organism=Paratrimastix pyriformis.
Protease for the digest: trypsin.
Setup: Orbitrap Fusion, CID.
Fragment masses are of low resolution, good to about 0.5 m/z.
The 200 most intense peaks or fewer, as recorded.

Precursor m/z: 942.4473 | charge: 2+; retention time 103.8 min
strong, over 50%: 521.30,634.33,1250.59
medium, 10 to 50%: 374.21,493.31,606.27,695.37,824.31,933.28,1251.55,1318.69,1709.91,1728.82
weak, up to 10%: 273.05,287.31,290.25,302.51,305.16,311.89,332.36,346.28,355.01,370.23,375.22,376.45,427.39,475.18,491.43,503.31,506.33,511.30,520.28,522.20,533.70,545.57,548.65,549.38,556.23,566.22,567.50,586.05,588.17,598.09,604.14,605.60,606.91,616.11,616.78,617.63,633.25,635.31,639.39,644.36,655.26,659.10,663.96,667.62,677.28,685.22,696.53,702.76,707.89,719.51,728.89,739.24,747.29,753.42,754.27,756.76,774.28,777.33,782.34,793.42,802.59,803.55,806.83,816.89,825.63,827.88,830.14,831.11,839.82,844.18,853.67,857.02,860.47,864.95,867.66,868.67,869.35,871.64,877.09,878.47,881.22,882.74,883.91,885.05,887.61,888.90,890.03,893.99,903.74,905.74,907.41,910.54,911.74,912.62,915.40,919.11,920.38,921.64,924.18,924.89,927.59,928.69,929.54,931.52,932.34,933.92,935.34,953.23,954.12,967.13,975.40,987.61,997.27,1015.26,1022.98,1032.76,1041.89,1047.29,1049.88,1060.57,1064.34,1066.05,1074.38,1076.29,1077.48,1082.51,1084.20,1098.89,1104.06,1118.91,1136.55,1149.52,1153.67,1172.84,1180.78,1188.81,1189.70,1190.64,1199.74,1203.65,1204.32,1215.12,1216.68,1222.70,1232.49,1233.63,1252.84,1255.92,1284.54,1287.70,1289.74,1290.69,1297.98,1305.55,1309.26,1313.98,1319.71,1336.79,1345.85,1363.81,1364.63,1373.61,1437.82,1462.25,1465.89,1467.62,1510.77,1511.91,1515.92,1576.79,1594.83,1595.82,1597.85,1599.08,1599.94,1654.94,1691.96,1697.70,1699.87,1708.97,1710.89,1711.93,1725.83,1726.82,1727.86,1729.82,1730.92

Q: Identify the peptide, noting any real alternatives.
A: [+229.1629]-GSFIPAEEEEFEDR (prob. 0.99)

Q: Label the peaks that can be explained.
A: 290.25 -> y2+ | 566.22 -> y4+ | 695.37 -> y5+ | 824.31 -> y6+ | 1082.51 -> y8+ | 1153.67 -> y9+ | 1250.59 -> y10+ | 1510.77 -> y12+ | 1597.85 -> y13+ | 374.21 -> b2+ | 521.30 -> b3+ | 634.33 -> b4+ | 802.59 -> b6+ | 931.52 -> b7+ | 1060.57 -> b8+ | 1189.70 -> b9+ | 1318.69 -> b10+ | 1465.89 -> b11+ | 1594.83 -> b12+ | 1709.91 -> b13+ | 677.28 -> y5-H2O+ | 1232.49 -> y10-H2O+ | 1233.63 -> y10-NH3+ | 503.31 -> b3-H2O+ | 346.28 -> a2+ | 493.31 -> a3+ | 933.28 -> prec-H2O++ | 375.22 -> b2+ 13C | 522.20 -> b3+ 13C | 635.31 -> b4+ 13C | 696.53 -> y5+ 13C | 932.34 -> b7+ 13C | 1190.64 -> b9+ 13C | 1251.55 -> y10+ 13C | 1319.71 -> b10+ 13C | 1511.91 -> y12+ 13C | 1595.82 -> b12+ 13C | 1710.89 -> b13+ 13C